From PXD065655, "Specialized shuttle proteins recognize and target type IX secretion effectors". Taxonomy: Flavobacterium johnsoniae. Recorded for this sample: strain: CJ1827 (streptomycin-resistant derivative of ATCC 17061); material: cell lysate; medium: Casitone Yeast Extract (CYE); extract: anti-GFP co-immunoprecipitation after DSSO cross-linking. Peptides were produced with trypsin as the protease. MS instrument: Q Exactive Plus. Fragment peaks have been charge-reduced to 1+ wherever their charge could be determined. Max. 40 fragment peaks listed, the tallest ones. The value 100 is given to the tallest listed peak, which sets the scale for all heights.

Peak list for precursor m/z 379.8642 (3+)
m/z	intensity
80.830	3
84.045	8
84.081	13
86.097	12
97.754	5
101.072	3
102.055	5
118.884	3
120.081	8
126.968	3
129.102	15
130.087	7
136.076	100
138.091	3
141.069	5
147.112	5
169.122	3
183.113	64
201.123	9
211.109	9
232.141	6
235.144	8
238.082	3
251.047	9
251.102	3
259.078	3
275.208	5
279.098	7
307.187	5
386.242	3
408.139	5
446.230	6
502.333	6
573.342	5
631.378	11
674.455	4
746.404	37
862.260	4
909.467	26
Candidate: EVYDEVQKK
Confidence in the match: 99%
Competing matches: none close
Modified residues: none; Chemical formula: C50H80N12O18; Monoisotopic mass: 1136.5714 Da; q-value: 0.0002
What each peak is: 136.08 [immonium Y], 746.40 [y6], 909.47 [y7], 129.10 [y1-H2O], 84.08 [immonium K-NH3], 631.38 [y5], 211.11 [b2-H2O], 201.12 [a2], 84.05 [immonium E-H2O], 130.09 [y1-NH3], 279.10 [int(YD)], 502.33 [y4], 446.23 [y7-H2O++], 147.11 [y1], 275.21 [y2], 102.06 [a1], 307.19 [y5-H2O++], 408.14 [int(YDE)], 386.24 [y3-NH3], 251.10 [int(YD-CO)], 101.07 [immonium Q]